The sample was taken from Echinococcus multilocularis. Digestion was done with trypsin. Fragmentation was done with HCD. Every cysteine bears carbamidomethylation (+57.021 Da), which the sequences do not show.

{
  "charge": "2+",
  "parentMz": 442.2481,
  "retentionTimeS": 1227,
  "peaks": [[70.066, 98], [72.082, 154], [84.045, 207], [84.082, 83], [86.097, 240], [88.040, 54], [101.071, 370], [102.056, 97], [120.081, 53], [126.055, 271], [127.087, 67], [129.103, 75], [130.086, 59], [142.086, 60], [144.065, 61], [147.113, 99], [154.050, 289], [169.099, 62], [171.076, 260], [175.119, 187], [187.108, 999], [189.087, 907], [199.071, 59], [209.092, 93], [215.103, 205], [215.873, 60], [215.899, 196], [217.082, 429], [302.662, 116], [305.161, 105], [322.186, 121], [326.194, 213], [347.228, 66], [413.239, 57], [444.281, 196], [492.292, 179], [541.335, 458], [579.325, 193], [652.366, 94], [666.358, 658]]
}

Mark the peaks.
70.066 imm(P) | 72.082 imm(V) | 84.045 imm(Q-NH3) | 84.082 imm(K-NH3) | 86.097 imm(L/I) | 88.040 a_1 | 101.071 imm(Q) | 129.103 y_1-H2O | 130.086 y_1-NH3 | 147.113 y_1 | 187.108 a_2 | 215.103 b_2 | 326.194 y_6-H2O++ | 347.228 y_3 | 444.281 y_4 | 541.335 y_5 | 652.366 y_6-NH3

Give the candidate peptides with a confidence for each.
DVQPPSIK
Assignment confidence: confident

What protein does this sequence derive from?
Probable mannose-6-phosphate isomerase (PMIH, Q9GP38), residues 176 to 183.

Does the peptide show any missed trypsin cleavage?
The peptide contains none.